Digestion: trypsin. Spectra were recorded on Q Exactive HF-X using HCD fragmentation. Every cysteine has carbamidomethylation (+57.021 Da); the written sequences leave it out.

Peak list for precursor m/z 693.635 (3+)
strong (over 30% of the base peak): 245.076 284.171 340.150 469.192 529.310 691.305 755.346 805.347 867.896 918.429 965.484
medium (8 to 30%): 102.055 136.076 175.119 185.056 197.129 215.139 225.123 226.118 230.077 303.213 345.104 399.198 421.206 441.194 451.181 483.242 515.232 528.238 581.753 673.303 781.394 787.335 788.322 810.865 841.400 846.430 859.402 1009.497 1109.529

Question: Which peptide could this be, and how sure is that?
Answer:
1) DNDPQGPWCYTTDPEKR, 99%

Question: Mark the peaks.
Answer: 102.055 = imm E | 136.076 = imm Y | 175.119 = y_1 | 230.077 = b_2 | 303.213 = y_2 | 345.104 = b_3 | 529.310 = y_4 | 755.346 = y_12 2+ | 810.865 = y_13-NH3 2+ | 846.430 = y_7 | 867.896 = y_14 2+ | 1009.497 = y_8

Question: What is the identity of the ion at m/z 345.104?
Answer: At m/z 345.104 the ion is b_3, which denotes the first 3 residues (DND), charge 1+.

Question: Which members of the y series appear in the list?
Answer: y1, y2, y4, y7, y8, y12 and y14.